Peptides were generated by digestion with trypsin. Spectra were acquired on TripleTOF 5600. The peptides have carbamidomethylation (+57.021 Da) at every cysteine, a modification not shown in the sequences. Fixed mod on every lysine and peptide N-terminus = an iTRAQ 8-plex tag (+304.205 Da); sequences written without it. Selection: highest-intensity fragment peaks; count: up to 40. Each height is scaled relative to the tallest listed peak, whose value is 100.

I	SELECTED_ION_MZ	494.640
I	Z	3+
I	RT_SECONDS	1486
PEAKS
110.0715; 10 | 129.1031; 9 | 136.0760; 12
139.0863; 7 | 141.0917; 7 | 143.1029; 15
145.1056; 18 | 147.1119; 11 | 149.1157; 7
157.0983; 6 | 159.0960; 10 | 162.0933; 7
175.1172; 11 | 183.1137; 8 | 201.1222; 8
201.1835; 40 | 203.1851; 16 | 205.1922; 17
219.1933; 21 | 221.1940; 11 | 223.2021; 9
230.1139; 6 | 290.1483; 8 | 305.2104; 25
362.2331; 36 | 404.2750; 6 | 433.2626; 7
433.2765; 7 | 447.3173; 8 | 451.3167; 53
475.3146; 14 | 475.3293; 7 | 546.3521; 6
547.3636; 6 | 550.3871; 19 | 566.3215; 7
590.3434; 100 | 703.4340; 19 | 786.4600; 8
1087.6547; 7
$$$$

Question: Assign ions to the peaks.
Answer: y1 451.3167, y2 550.3871, b1 362.2331, b2 475.3146, b3 590.3434, b4 703.4340, b5-H2O 786.4600, a2 447.3173, int TQ 230.1139, whole tag 305.2104

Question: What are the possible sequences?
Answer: GIDLTQVK (0.99)

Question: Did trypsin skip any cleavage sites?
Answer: Zero missed sites.

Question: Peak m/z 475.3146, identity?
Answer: m/z 475.3146 is labelled b2, which refers to the first 2 residues (GI), charge 1+.